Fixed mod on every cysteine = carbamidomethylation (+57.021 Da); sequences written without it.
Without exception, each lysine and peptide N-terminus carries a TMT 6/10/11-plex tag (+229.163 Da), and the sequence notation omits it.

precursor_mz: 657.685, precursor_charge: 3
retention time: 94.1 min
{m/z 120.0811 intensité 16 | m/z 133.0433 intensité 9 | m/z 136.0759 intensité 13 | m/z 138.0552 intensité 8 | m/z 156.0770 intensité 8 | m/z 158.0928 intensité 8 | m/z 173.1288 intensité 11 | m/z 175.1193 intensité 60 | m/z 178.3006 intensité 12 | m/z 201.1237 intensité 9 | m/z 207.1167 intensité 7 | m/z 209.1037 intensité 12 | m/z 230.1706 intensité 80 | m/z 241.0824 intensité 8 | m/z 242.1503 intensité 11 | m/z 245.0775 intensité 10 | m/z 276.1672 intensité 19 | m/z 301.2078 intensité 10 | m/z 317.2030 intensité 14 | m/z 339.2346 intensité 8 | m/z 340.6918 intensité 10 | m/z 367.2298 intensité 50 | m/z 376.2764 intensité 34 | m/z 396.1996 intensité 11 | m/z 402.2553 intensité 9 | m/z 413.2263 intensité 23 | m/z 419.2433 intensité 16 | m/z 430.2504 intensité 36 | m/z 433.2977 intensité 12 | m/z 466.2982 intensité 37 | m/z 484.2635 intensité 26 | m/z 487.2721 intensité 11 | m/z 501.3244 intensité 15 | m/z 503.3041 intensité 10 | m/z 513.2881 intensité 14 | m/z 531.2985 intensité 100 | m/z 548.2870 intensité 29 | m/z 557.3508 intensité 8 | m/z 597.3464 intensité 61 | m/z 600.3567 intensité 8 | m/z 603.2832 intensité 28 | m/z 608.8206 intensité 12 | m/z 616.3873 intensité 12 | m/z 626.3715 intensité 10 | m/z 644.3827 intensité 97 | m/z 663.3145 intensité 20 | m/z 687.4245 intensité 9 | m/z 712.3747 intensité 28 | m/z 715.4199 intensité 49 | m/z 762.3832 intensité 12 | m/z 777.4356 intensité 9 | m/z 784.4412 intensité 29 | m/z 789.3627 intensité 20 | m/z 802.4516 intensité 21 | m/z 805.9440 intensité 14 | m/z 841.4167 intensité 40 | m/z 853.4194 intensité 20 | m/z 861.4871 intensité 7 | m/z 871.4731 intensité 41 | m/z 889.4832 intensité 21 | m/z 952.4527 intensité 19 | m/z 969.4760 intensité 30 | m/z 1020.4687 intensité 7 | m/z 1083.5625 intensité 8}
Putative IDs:
* AETLASSLQEDLAHTR - confident, 99%
Modified residues: only the fixed ones; Chemical formula: C80[13C]4H140N23[15N]O30; Bonds covered: 15 of 15; Observed mass: 1970.033 Da
Fragment ions: 531.30 b3; 644.38 b4; 230.17 cleaved tag; 597.35 y5; 175.12 y1; 715.42 b5; 871.47 b7-H2O; 841.42 y7; 430.25 b2; 969.48 y8; 784.44 b6-H2O; 712.37 y6; 484.26 y4; 413.23 y3; 802.45 b6; 889.48 b7; 952.45 y8-NH3; 276.17 y2; 513.29 b3-H2O; 616.39 a4; 209.10 int AH; 242.15 int LQ; 396.20 y3-NH3; 173.13 int SL-CO; 245.08 int ED; 301.21 b1; 503.30 a3; 626.37 b4-H2O; 201.12 int SL; 687.42 a5; 402.26 a2; 158.09 y1-NH3; 861.49 a7; 207.12 y3 2+

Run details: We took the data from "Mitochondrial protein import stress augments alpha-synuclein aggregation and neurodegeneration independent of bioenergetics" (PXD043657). Sample origin: Mus musculus. Sample details: material: spinal cord, Triton X-100 insoluble fraction; extract: 0.5% Triton X-100 insoluble fraction. Proteolytic enzyme: trypsin. MS/MS acquired on Orbitrap Fusion Lumos.